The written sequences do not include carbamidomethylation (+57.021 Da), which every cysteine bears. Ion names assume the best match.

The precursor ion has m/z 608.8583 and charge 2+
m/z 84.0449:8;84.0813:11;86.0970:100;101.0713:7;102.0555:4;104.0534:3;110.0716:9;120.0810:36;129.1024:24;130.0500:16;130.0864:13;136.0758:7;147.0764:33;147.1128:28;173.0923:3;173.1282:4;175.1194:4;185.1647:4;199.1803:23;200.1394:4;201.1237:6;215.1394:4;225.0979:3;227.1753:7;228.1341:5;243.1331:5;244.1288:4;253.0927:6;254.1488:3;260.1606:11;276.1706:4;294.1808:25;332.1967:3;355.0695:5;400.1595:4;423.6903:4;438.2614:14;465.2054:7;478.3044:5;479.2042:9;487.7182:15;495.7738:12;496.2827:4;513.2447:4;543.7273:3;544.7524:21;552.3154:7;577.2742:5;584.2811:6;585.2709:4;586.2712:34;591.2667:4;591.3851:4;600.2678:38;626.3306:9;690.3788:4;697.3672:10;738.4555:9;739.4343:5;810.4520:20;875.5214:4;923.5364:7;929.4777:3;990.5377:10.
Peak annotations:
* 84.0813 = K-NH3 immonium
* 86.0970 = L/I immonium
* 110.0716 = H immonium
* 120.0810 = F immonium
* 129.1024 = y1-H2O+
* 130.0864 = y1-NH3+
* 147.1128 = y1+
* 199.1803 = a2+
* 225.0979 = internal-DH-CO
* 227.1753 = b2+
* 253.0927 = internal-DH
* 276.1706 = y2-H2O+
* 294.1808 = y2+
* 332.1967 = internal-FIA
* 400.1595 = internal-DHF
* 438.2614 = y7++
* 478.3044 = y4+
* 495.7738 = y8++
* 513.2447 = internal-LDHF
* 552.3154 = y9++
* 591.3851 = y5+
* 626.3306 = b5+
* 738.4555 = y6+
* 810.4520 = b7+
* 875.5214 = y7+
* 923.5364 = b8+
* 990.5377 = y8+
Potential peptides:
  LLDHFIAIFK, probability 0.99
Modifications: none; Intensity explained: 56%; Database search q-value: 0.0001; Source protein: Bip (GL50803_0017121, A0A644F4P9); Residues: 256-265; Organism: Giardia intestinalis; Precursor neutral mass: 1215.702 Da; Stretches of unproven order: none

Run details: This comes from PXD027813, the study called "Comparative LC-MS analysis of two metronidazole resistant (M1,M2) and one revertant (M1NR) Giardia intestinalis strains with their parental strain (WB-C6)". Sample from Giardia lamblia ATCC 50803. Recorded for this sample: material: trophozoite cells; medium: TYI-S-33; strain: WB-C6; genotype: parental, metronidazole sensitive. The protease here was trypsin. Fragmentation: HCD; instrument: Q Exactive Plus.